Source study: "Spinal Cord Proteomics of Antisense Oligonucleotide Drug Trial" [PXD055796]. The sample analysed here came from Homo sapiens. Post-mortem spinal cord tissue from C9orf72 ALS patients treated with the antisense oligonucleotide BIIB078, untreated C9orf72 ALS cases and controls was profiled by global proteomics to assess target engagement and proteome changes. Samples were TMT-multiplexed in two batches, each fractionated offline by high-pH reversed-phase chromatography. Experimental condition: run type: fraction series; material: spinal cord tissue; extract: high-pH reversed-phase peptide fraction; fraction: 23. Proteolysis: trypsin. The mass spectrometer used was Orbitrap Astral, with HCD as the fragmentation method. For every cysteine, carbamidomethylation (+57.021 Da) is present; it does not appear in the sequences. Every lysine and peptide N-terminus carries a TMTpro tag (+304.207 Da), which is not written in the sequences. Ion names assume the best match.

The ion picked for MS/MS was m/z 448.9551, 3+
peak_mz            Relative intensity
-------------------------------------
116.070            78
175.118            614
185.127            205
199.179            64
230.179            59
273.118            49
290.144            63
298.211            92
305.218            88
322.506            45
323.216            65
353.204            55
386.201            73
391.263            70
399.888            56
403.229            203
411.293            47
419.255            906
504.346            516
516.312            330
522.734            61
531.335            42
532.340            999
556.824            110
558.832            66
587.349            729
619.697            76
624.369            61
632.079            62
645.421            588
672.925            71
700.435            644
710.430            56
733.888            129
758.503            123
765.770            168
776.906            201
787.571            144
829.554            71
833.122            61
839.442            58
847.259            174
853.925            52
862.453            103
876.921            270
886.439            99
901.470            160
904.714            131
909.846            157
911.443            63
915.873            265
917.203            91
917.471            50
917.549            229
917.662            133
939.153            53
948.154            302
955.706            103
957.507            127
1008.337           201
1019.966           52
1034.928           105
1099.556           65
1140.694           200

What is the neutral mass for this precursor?
Taking the proton mass 1.00728 off the m/z and then multiplying by 3 gives 1343.843 Da.

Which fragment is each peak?
y1 175.12, y2 290.14, y3 403.23, y4 516.31, y5 587.35, y6 700.44, b1 419.26, b2 532.34, b3 645.42, b4 758.50, b5 829.55, y2-17 273.12, y3-17 386.20, a1 391.26, a2 504.35, precursor(2+) 672.93, IA internal 185.13, IIA internal 298.21, IIIA internal 411.29

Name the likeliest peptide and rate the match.
NIIIALIDR [confident, 99%]

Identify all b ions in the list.
b1, b2, b3, b4 and b5.

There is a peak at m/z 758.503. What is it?
At m/z 758.503: b4, corresponding to the first 4 residues (NIII), charge 1+.

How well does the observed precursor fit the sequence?
The mass error is -2.0 ppm, as the calculated m/z is 448.9560.

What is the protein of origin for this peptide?
Vacuolar protein sorting-associated protein 35 (VPS35, Q96QK1), residues 297 to 305.